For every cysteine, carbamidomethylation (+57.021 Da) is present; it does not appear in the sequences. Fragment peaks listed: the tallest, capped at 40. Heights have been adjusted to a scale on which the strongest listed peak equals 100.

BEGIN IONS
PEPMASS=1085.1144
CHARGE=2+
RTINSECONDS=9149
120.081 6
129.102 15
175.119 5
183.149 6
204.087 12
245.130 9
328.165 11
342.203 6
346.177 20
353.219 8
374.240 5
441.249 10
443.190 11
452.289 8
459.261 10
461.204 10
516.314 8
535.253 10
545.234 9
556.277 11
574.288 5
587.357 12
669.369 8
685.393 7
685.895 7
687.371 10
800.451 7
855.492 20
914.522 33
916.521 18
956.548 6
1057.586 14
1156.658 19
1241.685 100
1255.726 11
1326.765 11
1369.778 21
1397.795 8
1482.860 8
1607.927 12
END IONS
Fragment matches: F immonium = 120.08 | y(1) = 175.12 | internal-PF = 245.13 | internal-PFT-H2O = 328.17 | b(3) = 342.20 | internal-PFT = 346.18 | internal-PFTL = 459.26 | internal-DPFT = 461.20 | internal-PFTLK = 587.36 | y(13)²⁺ = 685.39 | y(13)²⁺ M+1 = 685.90 | b(6) = 687.37 | b(7) = 800.45 | y(17)²⁺ = 914.52 | y(9) = 916.52 | y(12) = 1241.69 | y(13) = 1369.78 | y(14) = 1482.86
Sequence: IIDPFTLKPLDAATILSNAR
Match confidence: 90%
Elemental formula: C99H165N25O29
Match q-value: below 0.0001
Order not fixed by the main ion series: I1-D3, P4-T6, P9-D11, A12-A19

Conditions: Source organism: Dreissena rostriformis bugensis. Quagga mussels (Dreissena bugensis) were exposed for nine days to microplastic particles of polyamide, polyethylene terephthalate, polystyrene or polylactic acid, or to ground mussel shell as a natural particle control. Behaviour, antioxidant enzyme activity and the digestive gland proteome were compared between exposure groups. Conditions of this sample: material: digestive gland. The sample was digested using trypsin. Instrument of acquisition: Q Exactive HF-X.